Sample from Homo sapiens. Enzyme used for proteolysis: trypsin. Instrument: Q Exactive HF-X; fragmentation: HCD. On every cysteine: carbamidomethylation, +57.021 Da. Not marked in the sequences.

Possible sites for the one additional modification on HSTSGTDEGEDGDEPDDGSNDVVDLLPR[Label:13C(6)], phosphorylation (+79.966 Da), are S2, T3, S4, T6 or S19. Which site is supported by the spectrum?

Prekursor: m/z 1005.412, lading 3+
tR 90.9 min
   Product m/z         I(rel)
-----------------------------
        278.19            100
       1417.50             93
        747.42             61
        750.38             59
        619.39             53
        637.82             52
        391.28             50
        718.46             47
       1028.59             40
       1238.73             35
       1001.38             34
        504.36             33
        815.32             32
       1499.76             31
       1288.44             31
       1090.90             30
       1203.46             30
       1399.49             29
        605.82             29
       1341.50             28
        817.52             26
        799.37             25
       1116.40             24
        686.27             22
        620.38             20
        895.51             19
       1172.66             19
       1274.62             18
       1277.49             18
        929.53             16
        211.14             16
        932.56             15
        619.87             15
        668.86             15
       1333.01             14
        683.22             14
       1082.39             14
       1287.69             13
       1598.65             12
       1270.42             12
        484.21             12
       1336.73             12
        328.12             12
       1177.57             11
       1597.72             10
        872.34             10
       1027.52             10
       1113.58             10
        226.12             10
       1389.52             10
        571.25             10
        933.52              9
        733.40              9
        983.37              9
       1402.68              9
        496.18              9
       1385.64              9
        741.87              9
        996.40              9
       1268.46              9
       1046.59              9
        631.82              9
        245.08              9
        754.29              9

It is S19, and not T6, that fits b8 at 815.32, b10 at 1001.38 and b14 at 1417.50. Supporting ion data: b8 at 815.32, b10 at 1001.38 and b14 at 1417.50. Fit: S19, not S4. S19, not T3, is consistent with b8 at 815.32, b10 at 1001.38 and b14 at 1417.50. The site is S19, that is, HSTSGTDEGEDGDEPDDGS[Phospho]NDVVDLLPR[Label:13C(6)].

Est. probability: 99%
Marked peaks: 278.19 is y2; 1417.50 is b14; 750.38 is y14-98^2; 619.39 is y5; 391.28 is y3; 718.46 is y6; 1028.59 is y9-18; 1001.38 is b10; 504.36 is y4; 815.32 is b8; 1499.76 is y14-98; 1288.44 is b13; 1399.49 is b14-18; 817.52 is y7; 799.37 is y14^2; 1116.40 is b11; 686.27 is b7; 211.14 is internal-LP; 932.56 is y8; 328.12 is internal-PDD; 1597.72 is y14; 872.34 is b9; 571.25 is b6; 983.37 is b10-18; 1402.68 is y13-98; 1385.64 is y12; 1046.59 is y9; 245.08 is internal-DE